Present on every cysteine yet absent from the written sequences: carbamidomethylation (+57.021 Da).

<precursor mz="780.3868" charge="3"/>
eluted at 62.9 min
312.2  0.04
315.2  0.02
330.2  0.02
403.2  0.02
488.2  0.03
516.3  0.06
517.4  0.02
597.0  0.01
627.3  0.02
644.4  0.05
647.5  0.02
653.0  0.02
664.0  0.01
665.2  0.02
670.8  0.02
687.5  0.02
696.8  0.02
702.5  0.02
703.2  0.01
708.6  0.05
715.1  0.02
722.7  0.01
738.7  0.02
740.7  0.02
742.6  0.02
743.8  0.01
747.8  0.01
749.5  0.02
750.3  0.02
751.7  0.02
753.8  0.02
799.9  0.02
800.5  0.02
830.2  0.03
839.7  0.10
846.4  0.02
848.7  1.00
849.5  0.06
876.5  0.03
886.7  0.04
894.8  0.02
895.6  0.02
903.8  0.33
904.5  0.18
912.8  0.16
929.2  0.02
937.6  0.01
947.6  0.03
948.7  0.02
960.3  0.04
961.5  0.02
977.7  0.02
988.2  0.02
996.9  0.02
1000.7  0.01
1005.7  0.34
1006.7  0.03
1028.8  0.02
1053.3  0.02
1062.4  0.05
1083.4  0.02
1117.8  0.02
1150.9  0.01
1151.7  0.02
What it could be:
- N[+0.9840]TLWQPGTDHAGIATQMLVER: 85%
- NTLWQ[+0.9840]PGTDHAGIATQMLVER: 10%
The peaks do not settle the modification site.
Calculated mass: 2338.1376 Da
Mass error: +0.4 ppm
Explained intensity: 54%
Bond coverage: 5 of 20
Measured neutral mass: 2338.139 Da
Order not shown by the fragments: N1-L3, W4-Q5, P6-I13, T15-Q16, M17-R21
Fragment matches for the leading candidate:
312.2  0.04 b3-H2O
315.2  0.02 none
330.2  0.02 b3
403.2  0.02 none
488.2  0.03 none
516.3  0.06 none
517.4  0.02 none
597.0  0.01 none
627.3  0.02 b5-NH3
644.4  0.05 b5
647.5  0.02 y5
653.0  0.02 none
664.0  0.01 none
665.2  0.02 none
670.8  0.02 none
687.5  0.02 none
696.8  0.02 b13 2+
702.5  0.02 none
703.2  0.01 none
708.6  0.05 none
715.1  0.02 none
722.7  0.01 none
738.7  0.02 none
740.7  0.02 none
742.6  0.02 none
743.8  0.01 none
747.8  0.01 none
749.5  0.02 none
750.3  0.02 none
751.7  0.02 none
753.8  0.02 none
799.9  0.02 none
800.5  0.02 none
830.2  0.03 none
839.7  0.10 y16-H2O 2+
846.4  0.02 none
848.7  1.00 y16 2+
849.5  0.06 none
876.5  0.03 y7
886.7  0.04 none
894.8  0.02 none
895.6  0.02 none
903.8  0.33 none
904.5  0.18 none
912.8  0.16 y17 2+ or b17 2+
929.2  0.02 none
937.6  0.01 none
947.6  0.03 y8
948.7  0.02 y8 iso1
960.3  0.04 none
961.5  0.02 none
977.7  0.02 none
988.2  0.02 none
996.9  0.02 none
1000.7  0.01 none
1005.7  0.34 y18 2+
1006.7  0.03 none
1028.8  0.02 none
1053.3  0.02 none
1062.4  0.05 none
1083.4  0.02 none
1117.8  0.02 none
1150.9  0.01 none
1151.7  0.02 none

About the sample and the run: The peptides result from digestion with trypsin. Fragment m/z values are accurate only to about 0.5.